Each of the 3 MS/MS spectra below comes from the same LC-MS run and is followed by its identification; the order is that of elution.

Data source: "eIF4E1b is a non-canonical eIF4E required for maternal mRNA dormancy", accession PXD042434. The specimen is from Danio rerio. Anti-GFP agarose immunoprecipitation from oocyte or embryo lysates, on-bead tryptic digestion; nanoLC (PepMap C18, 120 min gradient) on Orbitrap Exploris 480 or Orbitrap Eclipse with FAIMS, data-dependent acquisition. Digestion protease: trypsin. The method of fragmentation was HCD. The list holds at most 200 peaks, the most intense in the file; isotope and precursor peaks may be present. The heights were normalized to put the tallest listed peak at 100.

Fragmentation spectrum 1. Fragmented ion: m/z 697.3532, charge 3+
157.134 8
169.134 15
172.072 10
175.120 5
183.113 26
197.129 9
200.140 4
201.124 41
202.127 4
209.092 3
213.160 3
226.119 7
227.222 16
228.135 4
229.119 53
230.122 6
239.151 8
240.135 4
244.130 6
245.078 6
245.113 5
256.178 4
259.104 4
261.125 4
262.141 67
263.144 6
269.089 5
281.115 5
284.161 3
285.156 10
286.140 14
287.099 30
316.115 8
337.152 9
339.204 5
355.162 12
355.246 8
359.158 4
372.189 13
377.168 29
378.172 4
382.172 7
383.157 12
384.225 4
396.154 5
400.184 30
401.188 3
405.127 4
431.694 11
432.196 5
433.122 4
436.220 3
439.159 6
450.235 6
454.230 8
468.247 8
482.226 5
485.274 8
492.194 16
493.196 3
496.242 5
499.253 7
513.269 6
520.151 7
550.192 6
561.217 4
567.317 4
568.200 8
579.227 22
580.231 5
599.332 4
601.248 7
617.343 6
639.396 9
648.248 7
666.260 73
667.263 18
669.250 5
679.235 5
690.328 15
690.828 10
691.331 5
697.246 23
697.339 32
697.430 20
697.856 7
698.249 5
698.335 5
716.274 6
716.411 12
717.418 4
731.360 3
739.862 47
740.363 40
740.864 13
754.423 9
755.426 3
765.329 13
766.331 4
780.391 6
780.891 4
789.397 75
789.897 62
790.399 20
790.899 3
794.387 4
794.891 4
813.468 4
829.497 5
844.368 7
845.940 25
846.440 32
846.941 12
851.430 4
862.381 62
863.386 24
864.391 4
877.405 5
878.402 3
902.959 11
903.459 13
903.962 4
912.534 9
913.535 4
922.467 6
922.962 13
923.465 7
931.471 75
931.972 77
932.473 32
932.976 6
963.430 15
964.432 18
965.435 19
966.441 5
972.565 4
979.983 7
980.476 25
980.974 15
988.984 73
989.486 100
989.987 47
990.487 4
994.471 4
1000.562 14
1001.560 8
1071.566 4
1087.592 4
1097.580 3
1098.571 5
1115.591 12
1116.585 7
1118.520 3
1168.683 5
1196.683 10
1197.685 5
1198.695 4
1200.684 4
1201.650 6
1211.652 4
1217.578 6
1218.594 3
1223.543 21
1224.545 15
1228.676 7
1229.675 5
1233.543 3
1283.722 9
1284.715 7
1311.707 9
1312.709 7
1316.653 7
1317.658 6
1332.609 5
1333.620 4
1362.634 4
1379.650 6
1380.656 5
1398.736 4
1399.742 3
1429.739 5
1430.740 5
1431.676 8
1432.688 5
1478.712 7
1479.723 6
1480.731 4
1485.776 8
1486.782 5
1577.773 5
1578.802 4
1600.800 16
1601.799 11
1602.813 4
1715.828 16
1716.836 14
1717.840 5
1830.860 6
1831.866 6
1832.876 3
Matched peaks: 989.486 = y18^2 iso1; 931.972 = y17^2 iso1; 931.471 = y17^2; 789.397 = y14^2; 988.984 = y18^2; 666.260 = y6; 262.141 = y2; 862.381 = y8; 789.897 = y14^2 iso1; 229.119 = b2; 989.987 = y18^2 iso2; 739.862 = y13^2; 201.124 = a2; 740.363 = y13^2 iso1; 932.473 = y17^2 iso2; 846.440 = y15^2 iso1; 400.184 = b4; 287.099 = DGN internal; 377.168 = y3; 845.940 = y15^2; 980.476 = y18-NH3^2; 863.386 = y8 iso1; 579.227 = y5; 1223.543 = y11; 790.399 = y14^2 iso2; 965.435 = y9 iso2; 964.432 = y9 iso1; 667.263 = y6 iso1; 492.194 = y4; 169.134 = PV-CO internal; 980.974 = y18-NH3^2 iso1; 690.328 = y12^2; 963.430 = y9; 1224.545 = y11 iso1; 286.140 = b3; 740.864 = y13^2 iso2; 372.189 = a4; 922.962 = y17-NH3^2; 903.459 = y16^2 iso1; 765.329 = y7; 383.157 = b4-NH3; 846.941 = y15^2 iso2; 902.959 = y16^2; 431.694 = y8^2; 285.156 = GNL internal; 690.828 = y12^2 iso1; 172.072 = GN internal; 197.129 = PV internal; 485.274 = a5; 355.246 = VVR internal; 648.248 = y6-H2O; 601.248 = PVSSDD internal; 1478.712 = y13; 844.368 = y8-H2O; 1228.676 = b11; 923.465 = y17-NH3^2 iso1; 979.983 = y18-H2O^2; 382.172 = b4-H2O; 230.122 = b2 iso1; 1479.723 = y13 iso1; 263.144 = y2 iso1; 513.269 = b5; 1379.650 = y12; 244.130 = y2-H2O; 780.391 = y14-H2O^2; 922.467 = y17-H2O^2; 932.976 = y17^2 iso3; 691.331 = y12^2 iso2; 496.242 = b5-NH3; 432.196 = y8^2 iso1; 580.231 = y5 iso1; 1229.675 = b11 iso1; 1380.656 = y12 iso1; 966.441 = y9 iso3; 281.115 = y5-H2O^2; 245.113 = y2-NH3; 1577.773 = y14; 990.487 = y18^2 iso3; 256.178 = VR internal; 359.158 = y3-H2O; 766.331 = y7 iso1; 1211.652 = b11-NH3; 864.391 = y8 iso2; 405.127 = SSDD internal; 261.125 = PY internal; 378.172 = y3 iso1; 384.225 = GNLV internal; 780.891 = y14-H2O^2 iso1; 433.122 = SDDD internal; 561.217 = y5-H2O; 200.140 = NL-CO internal; 228.135 = NL internal; 903.962 = y16^2 iso2; 202.127 = a2 iso1; 1480.731 = y13 iso2; 1200.684 = a11; 493.196 = y4 iso1; 401.188 = b4 iso1; 213.160 = LV internal; 790.899 = y14^2 iso3; 284.161 = PVS internal
Top candidate: IDGNLVVRPYTPVSSDDDK
Posterior probability: 99%
Lower-ranked matches: none
Chemical formula: C90H144N24O33
Error: +2.4 ppm
Bonds covered: 16 of 18
Source protein: NADH-cytochrome b5 reductase (cyb5r3, Q6NYE6)
Protein positions: 82-100
Taxon: Danio rerio

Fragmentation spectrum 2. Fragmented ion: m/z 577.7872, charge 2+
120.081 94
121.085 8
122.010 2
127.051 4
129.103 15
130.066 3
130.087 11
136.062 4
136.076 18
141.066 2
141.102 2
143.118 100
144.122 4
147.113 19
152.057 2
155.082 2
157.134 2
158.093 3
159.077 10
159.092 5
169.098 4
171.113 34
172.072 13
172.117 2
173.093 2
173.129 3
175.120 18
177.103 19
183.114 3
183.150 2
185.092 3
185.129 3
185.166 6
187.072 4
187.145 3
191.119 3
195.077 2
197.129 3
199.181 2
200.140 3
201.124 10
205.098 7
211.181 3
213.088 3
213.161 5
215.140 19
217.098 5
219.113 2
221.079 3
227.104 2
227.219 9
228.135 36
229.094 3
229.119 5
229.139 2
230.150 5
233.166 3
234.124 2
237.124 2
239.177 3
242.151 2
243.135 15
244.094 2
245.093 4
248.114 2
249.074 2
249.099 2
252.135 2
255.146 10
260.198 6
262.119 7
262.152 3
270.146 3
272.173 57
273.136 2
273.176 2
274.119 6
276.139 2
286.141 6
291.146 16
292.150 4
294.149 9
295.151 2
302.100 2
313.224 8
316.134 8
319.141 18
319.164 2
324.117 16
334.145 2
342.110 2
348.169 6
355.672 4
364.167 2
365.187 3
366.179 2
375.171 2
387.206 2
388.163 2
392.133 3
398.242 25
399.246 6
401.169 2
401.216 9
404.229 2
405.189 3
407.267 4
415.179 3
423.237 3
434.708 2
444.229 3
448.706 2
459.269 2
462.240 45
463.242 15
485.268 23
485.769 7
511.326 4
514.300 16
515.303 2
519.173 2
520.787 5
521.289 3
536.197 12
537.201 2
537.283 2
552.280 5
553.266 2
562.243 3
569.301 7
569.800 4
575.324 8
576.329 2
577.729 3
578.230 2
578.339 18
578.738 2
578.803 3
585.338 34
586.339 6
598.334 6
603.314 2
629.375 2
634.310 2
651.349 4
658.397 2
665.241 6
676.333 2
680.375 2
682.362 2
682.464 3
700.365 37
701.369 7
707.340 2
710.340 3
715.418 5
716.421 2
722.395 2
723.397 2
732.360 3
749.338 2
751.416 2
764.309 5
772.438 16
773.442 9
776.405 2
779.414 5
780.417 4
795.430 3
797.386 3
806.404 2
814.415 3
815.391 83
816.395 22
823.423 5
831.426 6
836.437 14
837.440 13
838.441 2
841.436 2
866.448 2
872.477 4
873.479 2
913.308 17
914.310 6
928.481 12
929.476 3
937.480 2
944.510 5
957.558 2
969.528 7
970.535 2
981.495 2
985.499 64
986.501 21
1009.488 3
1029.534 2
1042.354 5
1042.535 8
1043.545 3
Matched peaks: 120.081 = imm F; 462.240 = y4; 398.242 = y4-CH4SO; 147.113 = y1; 319.141 = b4; 291.146 = a4; 772.438 = y8-CH4SO; 463.242 = y4 iso1; 129.103 = y1-H2O; 836.437 = y8; 172.072 = b3; 837.440 = y8 iso1; 130.087 = y1-NH3; 773.442 = y8-CH4SO iso1; 294.149 = y2; 121.085 = imm F iso1; 575.324 = y5; 399.246 = y4-CH4SO iso1; 230.150 = y2-CH4SO; 779.414 = y7; 715.418 = y7-CH4SO; 511.326 = y5-CH4SO; 780.417 = y7 iso1; 292.150 = a4 iso1; 365.187 = y3; 562.243 = b7-H2O; 444.229 = y4-H2O; 716.421 = y7-CH4SO iso1; 838.441 = y8 iso2; 722.395 = y6; 576.329 = y5 iso1; 723.397 = y6 iso1; 276.139 = y2-H2O; 295.151 = y2 iso1; 658.397 = y6-CH4SO
Top candidate: GGGFGGFLPAM(+15.99)K
Posterior probability: 99%
Lower-ranked matches: none
Chemical formula: C53H79N13O14S
Error: +0.7 ppm
Bonds covered: 9 of 11
Source protein: RNA-splicing ligase RtcB homolog (rtcb, Q6NZS4)
Protein positions: 56-67
Taxon: Danio rerio

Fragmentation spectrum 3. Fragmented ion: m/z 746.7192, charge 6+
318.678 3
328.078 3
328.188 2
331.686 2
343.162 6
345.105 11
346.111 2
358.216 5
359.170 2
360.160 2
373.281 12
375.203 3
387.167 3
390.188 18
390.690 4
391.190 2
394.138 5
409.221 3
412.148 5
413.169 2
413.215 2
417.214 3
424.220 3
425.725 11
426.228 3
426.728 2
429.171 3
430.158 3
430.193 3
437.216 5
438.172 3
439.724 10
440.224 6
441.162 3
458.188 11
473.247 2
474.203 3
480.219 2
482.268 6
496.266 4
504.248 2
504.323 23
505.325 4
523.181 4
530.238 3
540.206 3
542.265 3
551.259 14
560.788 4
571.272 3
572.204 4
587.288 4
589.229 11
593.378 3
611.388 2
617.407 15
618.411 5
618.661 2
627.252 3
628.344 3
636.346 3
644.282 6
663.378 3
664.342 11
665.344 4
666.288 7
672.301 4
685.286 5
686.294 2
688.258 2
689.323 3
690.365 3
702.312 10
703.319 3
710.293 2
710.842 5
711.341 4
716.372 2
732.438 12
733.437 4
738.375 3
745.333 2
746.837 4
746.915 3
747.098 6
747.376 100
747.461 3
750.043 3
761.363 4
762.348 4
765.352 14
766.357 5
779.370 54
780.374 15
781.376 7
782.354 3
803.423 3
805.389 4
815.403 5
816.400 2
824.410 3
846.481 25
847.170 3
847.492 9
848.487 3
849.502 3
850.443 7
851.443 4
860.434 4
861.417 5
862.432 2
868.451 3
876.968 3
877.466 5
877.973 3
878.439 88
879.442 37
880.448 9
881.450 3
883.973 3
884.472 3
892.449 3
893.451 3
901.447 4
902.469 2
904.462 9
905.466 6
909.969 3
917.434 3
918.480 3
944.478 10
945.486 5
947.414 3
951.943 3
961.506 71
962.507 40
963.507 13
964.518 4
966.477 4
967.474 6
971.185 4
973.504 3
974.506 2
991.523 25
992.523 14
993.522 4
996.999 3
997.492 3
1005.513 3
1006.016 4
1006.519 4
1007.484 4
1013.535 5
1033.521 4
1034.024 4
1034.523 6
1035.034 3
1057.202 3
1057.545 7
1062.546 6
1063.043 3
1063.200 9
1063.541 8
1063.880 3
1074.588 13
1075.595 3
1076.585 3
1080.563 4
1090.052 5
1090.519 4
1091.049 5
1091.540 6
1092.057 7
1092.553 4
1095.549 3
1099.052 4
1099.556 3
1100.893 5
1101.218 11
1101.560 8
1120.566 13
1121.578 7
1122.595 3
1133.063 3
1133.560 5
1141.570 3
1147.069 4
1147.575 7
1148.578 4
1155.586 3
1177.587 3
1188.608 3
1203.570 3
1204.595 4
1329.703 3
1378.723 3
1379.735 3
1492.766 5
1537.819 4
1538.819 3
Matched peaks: 878.439 = b8; 961.506 = y8; 779.370 = b7; 962.507 = y8 iso1; 879.442 = b8 iso1; 846.481 = y7; 991.523 = b9; 504.323 = y4; 390.188 = b7^2; 780.374 = b7 iso1; 617.407 = y5; 992.523 = b9 iso1; 551.259 = b5; 1074.588 = y9; 1120.566 = b10; 963.507 = y8 iso2; 732.438 = y6; 373.281 = y3; 345.105 = DND internal; 458.188 = LDND internal; 664.342 = b6; 944.478 = y8-NH3; 439.724 = b8^2; 880.448 = b8 iso2; 847.492 = y7 iso1; 781.376 = b7 iso2; 850.443 = a8; 1121.578 = b10 iso1; 343.162 = NID internal; 644.282 = PNFNGN internal; 440.224 = b8^2 iso1; 618.411 = y5 iso1; 945.486 = y8-NH3 iso1; 358.216 = IML internal; 437.216 = b4; 710.842 = b13^2; 1100.893 = b30^3; 762.348 = b7-NH3; 496.266 = b9^2; 733.437 = y6 iso1; 711.341 = b13^2 iso1; 901.447 = y16-NH3^2; 665.344 = b6 iso1; 860.434 = b8-H2O; 390.690 = b7^2 iso1; 851.443 = a8 iso1; 560.788 = b10^2; 993.522 = b9 iso2; 964.518 = y8 iso3; 505.325 = y4 iso1; 761.363 = b7-H2O; 387.167 = NGNT internal; 430.158 = EGNE internal; 474.203 = NDIM internal; 636.346 = a6; 375.203 = FIN internal; 848.487 = y7 iso2; 1177.587 = b11; 1075.595 = y9 iso1; 881.450 = b8 iso3; 409.221 = a4; 530.238 = PNFNG internal; 973.504 = b9-H2O; 438.172 = GEHN internal; 359.170 = PNF internal; 360.160 = DIM internal; 480.219 = HNID internal; 974.506 = b9-H2O iso1; 328.188 = IDV internal; 346.111 = DND internal iso1; 391.190 = b7^2 iso2; 473.247 = DIML internal
Top candidate: LGEHNIDVLEGNEQFINAAKIITHPNFNGNTLDNDIMLIK
Posterior probability: 90%
Lower-ranked matches: none
Chemical formula: C197H312N54O63S
Error: +2.8 ppm
Bonds covered: 17 of 39
Source protein: Trypsin (P00761)
Protein positions: 58-97
Taxon: Sus scrofa